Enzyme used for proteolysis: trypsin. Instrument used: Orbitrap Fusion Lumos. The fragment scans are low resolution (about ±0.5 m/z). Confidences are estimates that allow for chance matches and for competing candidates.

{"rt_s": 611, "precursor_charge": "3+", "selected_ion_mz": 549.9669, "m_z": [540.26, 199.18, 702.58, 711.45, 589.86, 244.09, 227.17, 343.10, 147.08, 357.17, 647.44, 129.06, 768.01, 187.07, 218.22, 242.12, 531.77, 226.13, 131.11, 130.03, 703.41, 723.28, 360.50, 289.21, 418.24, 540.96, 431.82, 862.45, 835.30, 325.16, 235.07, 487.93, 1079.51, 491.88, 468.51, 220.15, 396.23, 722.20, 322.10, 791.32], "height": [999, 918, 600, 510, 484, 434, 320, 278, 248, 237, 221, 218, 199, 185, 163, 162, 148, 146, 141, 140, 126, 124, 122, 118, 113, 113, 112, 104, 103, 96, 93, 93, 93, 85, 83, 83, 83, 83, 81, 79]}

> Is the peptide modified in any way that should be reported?
No, none.

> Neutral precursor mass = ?
M = (m/z − 1.00728) × 3 = 1646.879 Da.

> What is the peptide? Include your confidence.
ILQDVPFNRFEAAK, 99%

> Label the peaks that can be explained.
- 129.06: y1-H2O
- 147.08: y1
- 199.18: a2
- 218.22: y2
- 227.17: b2
- 289.21: y3
- 418.24: y4 or y7++
- 491.88: y8++
- 540.26: y9++
- 589.86: y10++
- 647.44: y11++
- 702.58: y12-H2O++
- 711.45: y12++
- 768.01: y13++
- 835.30: y7
- 1079.51: y9

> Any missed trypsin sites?
missed=1; after R9.

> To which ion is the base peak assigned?
Identity of m/z 540.26: y9++ - the last 9 residues (PFNRFEAAK), charge 2+.

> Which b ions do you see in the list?
b2.

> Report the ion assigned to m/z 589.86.
Peak at m/z 589.86, assigned y10++: the last 10 residues (VPFNRFEAAK), charge 2+.